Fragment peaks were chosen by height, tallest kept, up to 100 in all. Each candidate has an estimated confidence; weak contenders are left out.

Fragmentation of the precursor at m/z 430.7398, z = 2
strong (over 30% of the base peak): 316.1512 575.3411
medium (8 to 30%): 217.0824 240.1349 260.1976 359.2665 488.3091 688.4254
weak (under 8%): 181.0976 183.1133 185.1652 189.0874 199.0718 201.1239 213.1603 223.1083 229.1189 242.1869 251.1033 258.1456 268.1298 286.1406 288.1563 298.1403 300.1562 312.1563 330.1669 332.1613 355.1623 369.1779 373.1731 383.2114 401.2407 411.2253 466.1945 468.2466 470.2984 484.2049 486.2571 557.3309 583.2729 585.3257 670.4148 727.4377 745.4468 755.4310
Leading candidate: DGLSEVIK (0.99)
Modified residues: none | Calculated mass: 859.4651 Da | Share of listed intensity explained: 88% | Bonds covered: 6 of 7 | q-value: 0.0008 | Protein: Acetyl-CoA carboxylase (ACC1, Q00955) | Protein's organism: Saccharomyces cerevisiae | Observed mass: 859.465 Da | Cleavage: one end was not made by the enzyme | Order taken from the database: I7-K8
Peaks accounted for: 260.1976 -> y2, 359.2665 -> y3, 488.3091 -> y4, 575.3411 -> y5, 688.4254 -> y6, 745.4468 -> y7, 286.1406 -> b3, 373.1731 -> b4, 242.1869 -> y2-H2O, 470.2984 -> y4-H2O, 557.3309 -> y5-H2O, 670.4148 -> y6-H2O, 727.4377 -> y7-H2O, 268.1298 -> b3-H2O, 355.1623 -> b4-H2O, 484.2049 -> b5-H2O, 583.2729 -> b6-H2O, 258.1456 -> a3, 183.1133 -> LS-H2O internal, 185.1652 -> VI-CO internal, 189.0874 -> SE-CO internal, 199.0718 -> SE-H2O internal, 201.1239 -> LS internal, 213.1603 -> VI internal, 217.0824 -> SE internal, 229.1189 -> EV internal, 298.1403 -> SEV-H2O internal, 312.1563 -> LSE-H2O internal, 316.1512 -> SEV internal, 330.1669 -> LSE internal

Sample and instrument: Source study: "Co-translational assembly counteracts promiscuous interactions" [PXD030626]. The sample was prepared from Saccharomyces cerevisiae. Recorded for this sample: material: affinity pull-down eluate. The proteins had been digested by trypsin. The measurements were made on Orbitrap Fusion Lumos. Fragment peaks have been charge-reduced to 1+ wherever their charge could be determined.